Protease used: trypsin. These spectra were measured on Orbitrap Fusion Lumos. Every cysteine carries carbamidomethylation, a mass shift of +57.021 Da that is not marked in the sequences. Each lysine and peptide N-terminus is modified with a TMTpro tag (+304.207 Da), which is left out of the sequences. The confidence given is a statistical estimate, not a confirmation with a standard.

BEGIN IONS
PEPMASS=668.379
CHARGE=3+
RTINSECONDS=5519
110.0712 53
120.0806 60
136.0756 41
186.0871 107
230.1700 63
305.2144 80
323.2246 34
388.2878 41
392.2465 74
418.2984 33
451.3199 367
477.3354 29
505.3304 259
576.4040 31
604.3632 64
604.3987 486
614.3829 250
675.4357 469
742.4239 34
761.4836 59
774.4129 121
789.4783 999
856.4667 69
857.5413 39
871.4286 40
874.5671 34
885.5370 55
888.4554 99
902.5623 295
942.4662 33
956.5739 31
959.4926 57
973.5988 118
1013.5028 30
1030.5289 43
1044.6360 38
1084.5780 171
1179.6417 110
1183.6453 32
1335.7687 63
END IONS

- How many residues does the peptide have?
  13 residues long.

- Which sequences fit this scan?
    SLVANLAAANCYK [near certain, 99%]

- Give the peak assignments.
  136.08 = Y immonium; 186.09 = int AN; 305.21 = cleaved tag; 392.25 = b1; 451.32 = y1; 477.34 = a2; 505.33 = b2; 576.40 = a3; 604.40 = b3; 614.38 = y2; 675.44 = b4; 761.48 = a5; 774.41 = y3; 789.48 = b5; 871.43 = y4-NH3; 874.57 = a6; 885.54 = b6-NH3; 888.46 = y4; 902.56 = b6; 942.47 = y5-NH3; 956.57 = b7-NH3; 959.49 = y5; 973.60 = b7; 1013.50 = y6-NH3; 1030.53 = y6; 1044.64 = b8